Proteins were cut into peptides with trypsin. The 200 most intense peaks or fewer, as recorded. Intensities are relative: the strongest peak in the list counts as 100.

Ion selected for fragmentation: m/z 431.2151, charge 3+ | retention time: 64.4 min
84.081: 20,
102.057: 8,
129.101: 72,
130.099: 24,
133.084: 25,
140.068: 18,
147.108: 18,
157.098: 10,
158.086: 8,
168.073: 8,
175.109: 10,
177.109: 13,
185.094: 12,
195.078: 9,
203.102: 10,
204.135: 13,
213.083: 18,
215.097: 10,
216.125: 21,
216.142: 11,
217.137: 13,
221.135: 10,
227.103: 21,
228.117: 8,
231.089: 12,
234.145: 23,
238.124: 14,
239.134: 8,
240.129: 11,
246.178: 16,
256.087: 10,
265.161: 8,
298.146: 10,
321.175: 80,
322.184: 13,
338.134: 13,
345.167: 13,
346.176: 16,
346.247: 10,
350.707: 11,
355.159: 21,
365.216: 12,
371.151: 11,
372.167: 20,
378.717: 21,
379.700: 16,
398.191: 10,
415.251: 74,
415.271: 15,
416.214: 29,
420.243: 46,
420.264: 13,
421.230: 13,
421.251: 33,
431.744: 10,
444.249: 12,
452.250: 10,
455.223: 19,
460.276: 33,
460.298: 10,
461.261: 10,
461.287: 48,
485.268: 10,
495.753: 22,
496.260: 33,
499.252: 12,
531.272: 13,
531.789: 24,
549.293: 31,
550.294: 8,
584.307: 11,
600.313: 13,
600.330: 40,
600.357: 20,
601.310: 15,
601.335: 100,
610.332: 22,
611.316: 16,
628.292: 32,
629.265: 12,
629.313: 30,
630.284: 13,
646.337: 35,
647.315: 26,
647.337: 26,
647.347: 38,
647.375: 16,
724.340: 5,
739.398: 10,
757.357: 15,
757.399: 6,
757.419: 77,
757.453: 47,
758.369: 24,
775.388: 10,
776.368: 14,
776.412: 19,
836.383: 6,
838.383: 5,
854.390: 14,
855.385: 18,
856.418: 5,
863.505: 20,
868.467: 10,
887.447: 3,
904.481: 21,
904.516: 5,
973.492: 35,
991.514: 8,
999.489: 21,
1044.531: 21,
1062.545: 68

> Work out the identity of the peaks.
* 84.081 = imm(K-NH3)
* 102.057 = a1
* 129.101 = y1-H2O
* 203.102 = a2
* 213.083 = b2-H2O
* 234.145 = y2
* 321.175 = y3
* 371.151 = b4-H2O
* 416.214 = int(ASKE)
* 420.243 = y4
* 452.250 = y8(2+)
* 495.753 = y9(2+)
* 499.252 = b5-H2O
* 531.272 = y10(2+)
* 549.293 = y5
* 550.294 = y5 isotope
* 628.292 = b6-H2O
* 629.265 = b6-NH3
* 629.313 = y6-NH3
* 646.337 = y6
* 647.337 = y6 isotope
* 757.357 = y7-H2O
* 758.369 = y7-NH3
* 775.388 = y7
* 854.390 = b8-H2O
* 855.385 = b8-NH3
* 973.492 = y9-NH3
* 1044.531 = y10-NH3

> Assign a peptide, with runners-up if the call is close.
{"ETASKEPEVSSK": "very high, 99%"}

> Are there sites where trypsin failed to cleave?
The sequence shows 1: after K5.

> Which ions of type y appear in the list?
y2, y3, y4, y5, y6, y7, y8, y9 and y10.

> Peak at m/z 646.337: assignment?
The ion y6 gives the peak at m/z 646.337; it corresponds to the last 6 residues (PEVSSK), charge 1+.

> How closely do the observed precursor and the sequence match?
Calculated m/z: 431.2174; error: -5.3 ppm.